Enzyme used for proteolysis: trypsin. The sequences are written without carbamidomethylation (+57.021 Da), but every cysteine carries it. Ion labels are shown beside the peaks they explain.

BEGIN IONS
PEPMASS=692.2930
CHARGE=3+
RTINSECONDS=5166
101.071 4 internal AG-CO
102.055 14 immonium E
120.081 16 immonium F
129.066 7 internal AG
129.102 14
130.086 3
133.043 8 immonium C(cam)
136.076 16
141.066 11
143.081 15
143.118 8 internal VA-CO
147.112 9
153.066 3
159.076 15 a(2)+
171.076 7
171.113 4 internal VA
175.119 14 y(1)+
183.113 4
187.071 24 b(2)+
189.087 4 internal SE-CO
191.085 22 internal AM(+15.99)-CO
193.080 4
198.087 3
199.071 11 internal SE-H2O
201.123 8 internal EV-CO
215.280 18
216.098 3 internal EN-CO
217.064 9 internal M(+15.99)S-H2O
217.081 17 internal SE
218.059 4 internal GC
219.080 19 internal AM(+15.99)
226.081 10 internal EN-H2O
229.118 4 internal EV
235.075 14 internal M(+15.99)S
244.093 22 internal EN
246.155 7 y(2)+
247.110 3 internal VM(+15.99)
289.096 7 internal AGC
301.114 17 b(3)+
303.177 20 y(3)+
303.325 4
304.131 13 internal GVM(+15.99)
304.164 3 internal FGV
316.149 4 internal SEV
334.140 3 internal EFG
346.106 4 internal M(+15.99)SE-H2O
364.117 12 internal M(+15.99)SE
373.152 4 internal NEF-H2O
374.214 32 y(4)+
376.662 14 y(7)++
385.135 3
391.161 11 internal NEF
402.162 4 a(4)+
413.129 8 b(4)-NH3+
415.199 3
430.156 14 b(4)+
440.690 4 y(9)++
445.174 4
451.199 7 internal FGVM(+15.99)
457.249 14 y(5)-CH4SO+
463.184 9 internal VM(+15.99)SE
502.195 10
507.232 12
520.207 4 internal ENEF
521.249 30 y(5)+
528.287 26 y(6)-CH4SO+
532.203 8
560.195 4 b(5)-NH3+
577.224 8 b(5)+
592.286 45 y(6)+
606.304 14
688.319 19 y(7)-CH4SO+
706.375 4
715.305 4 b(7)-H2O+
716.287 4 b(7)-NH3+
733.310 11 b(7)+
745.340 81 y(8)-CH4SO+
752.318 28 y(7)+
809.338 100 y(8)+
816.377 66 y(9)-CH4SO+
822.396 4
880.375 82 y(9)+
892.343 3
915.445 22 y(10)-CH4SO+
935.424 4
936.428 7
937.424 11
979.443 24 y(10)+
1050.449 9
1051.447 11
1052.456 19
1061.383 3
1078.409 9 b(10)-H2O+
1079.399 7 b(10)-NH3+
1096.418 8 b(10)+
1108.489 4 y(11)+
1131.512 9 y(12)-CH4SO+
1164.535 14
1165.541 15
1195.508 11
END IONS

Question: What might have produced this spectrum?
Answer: GENEFGVM(+15.99)SEVAGCAM(+15.99)AGAR
Conf.: confident, 99%